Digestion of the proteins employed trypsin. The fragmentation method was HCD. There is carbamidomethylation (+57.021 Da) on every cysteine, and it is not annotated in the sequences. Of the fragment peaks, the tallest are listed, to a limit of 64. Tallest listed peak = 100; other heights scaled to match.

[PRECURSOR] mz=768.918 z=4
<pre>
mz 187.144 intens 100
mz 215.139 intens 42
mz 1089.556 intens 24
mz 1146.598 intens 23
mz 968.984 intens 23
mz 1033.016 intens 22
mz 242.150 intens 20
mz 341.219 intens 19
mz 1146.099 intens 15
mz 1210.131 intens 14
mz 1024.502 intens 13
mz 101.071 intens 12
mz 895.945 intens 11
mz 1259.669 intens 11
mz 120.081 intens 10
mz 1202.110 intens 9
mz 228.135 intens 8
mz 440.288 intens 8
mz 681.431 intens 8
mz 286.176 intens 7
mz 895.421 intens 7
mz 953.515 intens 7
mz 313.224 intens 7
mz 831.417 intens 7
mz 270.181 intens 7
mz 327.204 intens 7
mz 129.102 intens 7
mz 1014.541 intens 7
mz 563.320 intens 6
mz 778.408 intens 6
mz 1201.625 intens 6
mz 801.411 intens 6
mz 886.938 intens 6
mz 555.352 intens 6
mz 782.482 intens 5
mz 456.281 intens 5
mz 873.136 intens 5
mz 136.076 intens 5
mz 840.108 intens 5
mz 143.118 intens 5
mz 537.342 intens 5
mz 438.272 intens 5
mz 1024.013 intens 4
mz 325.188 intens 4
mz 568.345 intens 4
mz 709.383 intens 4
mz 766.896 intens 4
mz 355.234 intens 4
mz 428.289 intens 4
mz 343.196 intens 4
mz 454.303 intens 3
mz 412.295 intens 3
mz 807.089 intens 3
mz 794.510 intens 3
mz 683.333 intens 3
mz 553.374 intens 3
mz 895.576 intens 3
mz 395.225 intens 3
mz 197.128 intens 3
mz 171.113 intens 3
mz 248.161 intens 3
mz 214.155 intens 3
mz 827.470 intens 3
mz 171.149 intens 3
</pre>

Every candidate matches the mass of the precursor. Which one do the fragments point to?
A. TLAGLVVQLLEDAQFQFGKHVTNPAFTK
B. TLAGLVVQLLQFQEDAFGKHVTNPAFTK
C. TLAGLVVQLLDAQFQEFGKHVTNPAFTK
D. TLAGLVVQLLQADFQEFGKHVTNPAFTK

B, sequence TLAGLVVQLLQFQEDAFGKHVTNPAFTK. Matched ions (b and y): 21 for A, 25 for B, 21 for C and 22 for D.

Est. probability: 0.99
Peak annotations: 101.071 (imm. Q); 120.081 (imm. F); 129.102 (y1-H2O); 143.118 (int(GL-CO)); 171.113 (int(GL)); 187.144 (a2); 197.128 (b2-H2O); 214.155 (int(QL-CO)); 215.139 (b2); 228.135 (int(VQ)); 242.150 (int(QL)); 248.161 (y2); 270.181 (int(GLV)); 286.176 (b3); 325.188 (b4-H2O); 327.204 (int(VVQ)); 341.219 (int(VQL)); 343.196 (b4); 355.234 (int(QLL)); 395.225 (y3); 428.289 (a5); 438.272 (b5-H2O); 440.288 (int(LVVQ)); 454.303 (int(VQLL)); 456.281 (b5); 537.342 (b6-H2O); 555.352 (b6); 563.320 (y5); 709.383 (y13²⁺); 766.896 (y14²⁺); 778.408 (y7); 782.482 (b8); 807.089 (y21³⁺); 831.417 (y15²⁺); 840.108 (y22³⁺); 873.136 (y23³⁺); 886.938 (y16-NH3²⁺); 895.576 (b9); 953.515 (y26³⁺); 968.984 (y17²⁺); 1014.541 (y9); 1024.013 (y18-H2O²⁺); 1024.502 (y18-NH3²⁺); 1033.016 (y18²⁺); 1089.556 (y19²⁺); 1146.099 (y20²⁺); 1146.598 (y20²⁺+i); 1201.625 (y21-NH3²⁺); 1210.131 (y21²⁺); 1259.669 (y22²⁺)